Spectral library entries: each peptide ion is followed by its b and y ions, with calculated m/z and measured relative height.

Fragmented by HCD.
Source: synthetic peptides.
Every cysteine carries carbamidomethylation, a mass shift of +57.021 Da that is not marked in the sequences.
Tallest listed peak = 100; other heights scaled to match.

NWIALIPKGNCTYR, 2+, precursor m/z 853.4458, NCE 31
[175.12, 5] "y1"
[301.13, 31] "b2"
[338.18, 1] "y2"
[414.21, 25] "b3"
[485.25, 30] "b4"
[498.24, 6] "y8^2"
[554.32, 1] "b10^2"
[554.78, 1] "y9^2"
[598.33, 17] "b5"
[599.26, 1] "y4"
[646.84, 4] "y11^2"
[703.38, 4] "y12^2"
[711.42, 3] "b6"
[713.30, 1] "y5"
[770.33, 5] "y6"
[796.42, 1] "y13^2"
[898.42, 2] "y7"
[995.47, 100] "y8"
[1108.56, 19] "y9"
[1221.64, 11] "y10"
[1292.68, 21] "y11"
[1405.76, 7] "y12"

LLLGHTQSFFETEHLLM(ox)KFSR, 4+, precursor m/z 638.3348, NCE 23
[175.12, 1] "y1"
[227.18, 19] "b2"
[340.26, 1] "b3"
[409.22, 2] "y3"
[425.74, 1] "b8^2"
[499.28, 2] "b9^2"
[518.60, 4] "y12^3"
[524.29, 3] "y8^2"
[572.81, 2] "b10^2"
[588.81, 1] "y9^2"
[596.63, 2] "y14^3"
[637.33, 1] "b11^2"
[639.34, 7] "y10^2"
[673.00, 2] "y16^3"
[703.86, 10] "y11^2"
[718.69, 5] "y17^3"
[737.69, 14] "y18^3"
[763.73, 1] "b19^3"
[775.39, 100] "y19^3"
[777.39, 17] "y12^2"
[813.08, 23] "y20^3"
[820.91, 1] "b14^2"
[850.48, 11] "b8"
[894.44, 4] "y14^2"
[997.55, 2] "b9"
[1009.00, 2] "y16^2"
[1144.61, 1] "b10"

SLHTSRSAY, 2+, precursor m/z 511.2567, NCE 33
[182.08, 10] "y1"
[201.12, 4] "b2"
[253.12, 2] "y2"
[338.18, 20] "b3"
[411.20, 100] "y7^2"
[420.72, 5] "b8^2"
[439.23, 3] "b4"
[467.74, 5] "y8^2"
[496.25, 2] "y4"
[583.28, 24] "y5"
[684.33, 94] "y6"
[821.39, 43] "y7"
[840.43, 3] "b8"

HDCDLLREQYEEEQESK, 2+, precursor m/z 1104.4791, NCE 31
[234.14, 46] "y2"
[253.09, 42] "b2"
[363.19, 14] "y3"
[491.25, 40] "y4"
[528.15, 60] "b4"
[620.29, 64] "y5"
[641.23, 15] "b5"
[749.33, 25] "y6"
[794.84, 17] "b12^2"
[859.36, 42] "b13^2"
[910.42, 15] "b7"
[923.39, 55] "b14^2"
[978.44, 84] "y15^2"
[987.91, 100] "b15^2"
[1031.43, 40] "b16^2"
[1035.95, 22] "y16^2"
[1041.44, 21] "y8"
[1167.52, 14] "b9"

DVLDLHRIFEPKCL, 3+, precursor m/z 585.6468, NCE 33
[132.10, 18] "y1"
[215.10, 100] "b2"
[259.14, 1] "y4^2"
[292.13, 90] "y2"
[328.19, 10] "b3"
[420.23, 9] "y3"
[425.23, 9] "b7^2"
[443.21, 12] "b4"
[481.77, 4] "b8^2"
[517.28, 61] "y4"
[531.79, 7] "y8^2"
[555.31, 3] "b9^2"
[556.30, 2] "b5"
[600.32, 24] "y9^2"
[619.83, 6] "b10^2"
[646.32, 5] "y5"
[656.86, 21] "y10^2"
[668.36, 3] "b11^2"
[693.36, 2] "b6"
[714.38, 46] "y11^2"
[732.40, 4] "b12^2"
[770.92, 51] "y12^2"
[793.39, 3] "y6"
[812.42, 1] "b13^2"
[849.46, 1] "b7"
[906.48, 2] "y7"
[1062.58, 2] "y8"
[1109.61, 1] "b9"
[1238.65, 1] "b10"

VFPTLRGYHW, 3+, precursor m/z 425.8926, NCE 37
[205.10, 64] "y1"
[247.14, 29] "b2"
[342.16, 78] "y2"
[416.22, 7] "y6^2"
[466.74, 33] "y7^2"
[505.22, 5] "y3"
[515.27, 76] "y8^2"
[562.24, 11] "y4"
[588.80, 5] "y9^2"
[718.34, 13] "y5"
[831.43, 44] "y6"
[932.47, 100] "y7"
[1029.53, 18] "y8"

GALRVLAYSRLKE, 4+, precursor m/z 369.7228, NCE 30
[129.07, 34] "b2"
[148.06, 73] "y1"
[199.63, 13] "b4^2"
[249.16, 5] "b5^2"
[276.16, 11] "y2"
[341.22, 11] "b7^2"
[398.22, 23] "y6^2"
[398.25, 19] "b4"
[412.25, 29] "y10^3"
[433.74, 44] "y7^2"
[449.94, 100] "y11^3"
[473.62, 7] "y12^3"
[490.28, 6] "y8^2"
[497.32, 23] "b5"
[545.34, 44] "y4"
[617.87, 5] "y10^2"
[632.37, 99] "y5"
[795.44, 62] "y6"
[866.47, 27] "y7"

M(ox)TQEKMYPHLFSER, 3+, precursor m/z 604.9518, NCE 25
[175.12, 21] "y1"
[249.09, 26] "b2"
[377.15, 9] "b3"
[391.19, 10] "y3"
[394.71, 13] "y6^2"
[443.23, 81] "y7^2"
[464.70, 3] "b7^2"
[506.19, 7] "b4"
[513.23, 6] "b8^2"
[524.76, 22] "y8^2"
[538.26, 82] "y4"
[581.75, 76] "b9^2"
[590.28, 25] "y9^2"
[638.30, 44] "b10^2"
[651.35, 100] "y5"
[654.33, 39] "y10^2"
[711.83, 9] "b11^2"
[718.85, 35] "y11^2"
[765.33, 17] "b6"
[782.88, 45] "y12^2"
[788.40, 27] "y6"
[819.87, 13] "b13^2"
[833.41, 22] "y13^2"
[885.46, 34] "y7"
[928.39, 34] "b7"
[1025.44, 3] "b8"
[1048.52, 4] "y8"
[1162.50, 3] "b9"
[1179.56, 3] "y9"

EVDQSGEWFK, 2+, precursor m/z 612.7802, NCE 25
[147.11, 27] "y1"
[229.12, 32] "b2"
[294.18, 33] "y2"
[344.15, 4] "b3"
[441.21, 8] "y7^2"
[472.20, 5] "b4"
[480.26, 27] "y3"
[498.72, 16] "y8^2"
[548.26, 5] "y9^2"
[559.24, 4] "b5"
[609.30, 8] "y4"
[616.26, 1] "b6"
[666.32, 67] "y5"
[745.30, 1] "b7"
[753.36, 100] "y6"
[881.42, 19] "y7"
[931.38, 2] "b8"
[996.44, 94] "y8"
[1078.45, 1] "b9"
[1095.51, 2] "y9"

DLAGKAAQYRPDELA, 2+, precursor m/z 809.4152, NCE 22
[229.12, 15] "b2"
[300.16, 21] "b3"
[357.18, 12] "b4"
[485.27, 16] "b5"
[544.26, 29] "y5"
[556.31, 24] "b6"
[627.35, 22] "b7"
[631.33, 20] "y11^2"
[643.83, 63] "b12^2"
[659.84, 47] "y12^2"
[695.36, 49] "y13^2"
[700.36, 31] "y6"
[708.35, 51] "b13^2"
[751.90, 68] "y14^2"
[755.40, 20] "b8"
[764.89, 100] "b14^2"
[863.43, 29] "y7"
[918.47, 16] "b9"
[1062.52, 43] "y9"
[1074.57, 26] "b10"
[1133.56, 75] "y10"

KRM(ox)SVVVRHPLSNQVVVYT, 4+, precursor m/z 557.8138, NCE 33
[120.07, 34] "y1"
[283.13, 33] "y2"
[285.20, 1] "b2"
[309.67, 2] "b5^2"
[359.21, 1] "b6^2"
[382.20, 1] "y3"
[402.90, 1] "b10^3"
[432.24, 1] "b3"
[440.60, 2] "b11^3"
[469.61, 2] "b12^3"
[486.79, 3] "b8^2"
[507.62, 13] "b13^3"
[519.27, 1] "b4"
[550.31, 100] "b14^3"
[555.32, 15] "b9^2"
[583.33, 31] "b15^3"
[616.35, 8] "b16^3"
[649.38, 2] "b17^3"
[660.39, 9] "b11^2"
[760.93, 13] "b13^2"
[824.96, 36] "b14^2"
[874.49, 26] "b15^2"
[924.03, 18] "b16^2"
[973.56, 3] "b17^2"

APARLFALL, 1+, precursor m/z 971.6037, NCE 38
[169.10, 54] "b2"
[240.13, 25] "b3"
[245.19, 8] "y2"
[396.24, 100] "b4"
[509.32, 11] "b5"
[656.39, 18] "b6"
[727.42, 35] "b7"
[732.48, 12] "y6"
[803.51, 6] "y7"
[840.51, 28] "b8"

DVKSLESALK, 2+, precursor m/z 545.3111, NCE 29
[147.11, 21] "y1"
[215.10, 9] "b2"
[260.20, 9] "y2"
[331.23, 2] "y3"
[343.20, 4] "b3"
[380.20, 1] "b7^2"
[415.72, 1] "b8^2"
[418.27, 10] "y4"
[430.23, 7] "b4"
[438.26, 100] "y8^2"
[472.26, 1] "b9^2"
[487.80, 68] "y9^2"
[543.31, 2] "b5"
[547.31, 7] "y5"
[660.39, 11] "y6"
[672.36, 2] "b6"
[747.42, 65] "y7"
[759.39, 1] "b7"
[830.43, 5] "b8"
[875.52, 21] "y8"
[943.51, 3] "b9"